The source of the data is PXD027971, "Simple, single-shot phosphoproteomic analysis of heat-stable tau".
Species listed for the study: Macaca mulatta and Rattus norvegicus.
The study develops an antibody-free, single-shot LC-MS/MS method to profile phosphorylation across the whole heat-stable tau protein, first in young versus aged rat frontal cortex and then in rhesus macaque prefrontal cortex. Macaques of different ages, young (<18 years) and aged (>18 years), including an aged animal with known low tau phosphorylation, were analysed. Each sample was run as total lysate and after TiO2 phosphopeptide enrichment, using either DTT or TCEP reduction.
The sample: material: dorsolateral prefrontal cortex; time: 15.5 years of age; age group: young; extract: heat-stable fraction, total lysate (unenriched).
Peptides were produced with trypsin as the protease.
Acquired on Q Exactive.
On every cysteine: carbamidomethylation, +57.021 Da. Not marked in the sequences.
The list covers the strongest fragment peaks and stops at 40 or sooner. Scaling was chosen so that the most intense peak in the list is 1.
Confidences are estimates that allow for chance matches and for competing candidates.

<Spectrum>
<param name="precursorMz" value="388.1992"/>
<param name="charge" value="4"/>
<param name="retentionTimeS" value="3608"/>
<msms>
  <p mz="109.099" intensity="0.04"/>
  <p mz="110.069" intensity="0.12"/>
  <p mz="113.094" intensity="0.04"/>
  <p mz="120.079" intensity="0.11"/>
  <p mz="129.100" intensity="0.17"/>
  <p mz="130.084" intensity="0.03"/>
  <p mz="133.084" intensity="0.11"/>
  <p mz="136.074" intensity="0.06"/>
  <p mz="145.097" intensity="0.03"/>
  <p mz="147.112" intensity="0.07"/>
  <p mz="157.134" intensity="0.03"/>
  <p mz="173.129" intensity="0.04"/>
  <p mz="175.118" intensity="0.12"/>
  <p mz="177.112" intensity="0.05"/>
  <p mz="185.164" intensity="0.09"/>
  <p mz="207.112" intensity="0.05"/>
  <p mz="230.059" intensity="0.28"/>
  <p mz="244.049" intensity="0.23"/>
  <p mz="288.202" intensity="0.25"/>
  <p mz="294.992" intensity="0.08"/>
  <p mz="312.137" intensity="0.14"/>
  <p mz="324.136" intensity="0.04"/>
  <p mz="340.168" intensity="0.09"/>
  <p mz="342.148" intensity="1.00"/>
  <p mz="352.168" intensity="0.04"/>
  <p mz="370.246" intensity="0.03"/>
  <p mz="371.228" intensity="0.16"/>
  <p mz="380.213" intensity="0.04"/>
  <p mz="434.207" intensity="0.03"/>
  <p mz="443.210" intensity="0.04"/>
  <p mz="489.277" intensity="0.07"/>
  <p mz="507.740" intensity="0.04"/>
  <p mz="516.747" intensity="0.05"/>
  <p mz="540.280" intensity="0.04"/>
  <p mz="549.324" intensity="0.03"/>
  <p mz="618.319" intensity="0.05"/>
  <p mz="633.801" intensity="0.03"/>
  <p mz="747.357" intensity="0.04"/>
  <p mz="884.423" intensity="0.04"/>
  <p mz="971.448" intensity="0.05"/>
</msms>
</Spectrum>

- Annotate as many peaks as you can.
  175.118 -> y1 +R, 288.202 -> y2 +L, 618.319 -> y5 +SQD, 747.357 -> y6 +E, 884.423 -> y7 +H, 971.448 -> y8 +S, 633.801 -> y11^2 +TGH, 434.207 -> y7-NH3^2, 185.164 -> a2, 110.069 -> immonium H

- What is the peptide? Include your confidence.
  VIATGHSHESQDLR
Est. probability: 99%
Not ruled out: n/a

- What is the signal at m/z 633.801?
  For m/z 633.801, the assignment is y11^2: the last 11 residues (TGHSHESQDLR), charge 2+.

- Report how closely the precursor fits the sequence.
  Compared with the calculated m/z (388.1984), the error amounts to +2.1 ppm.

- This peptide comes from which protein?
  Histidine-rich glycoprotein (HRG, F6ZZL9, Macaca mulatta), residues 107 to 120 (shared; other genes: 1).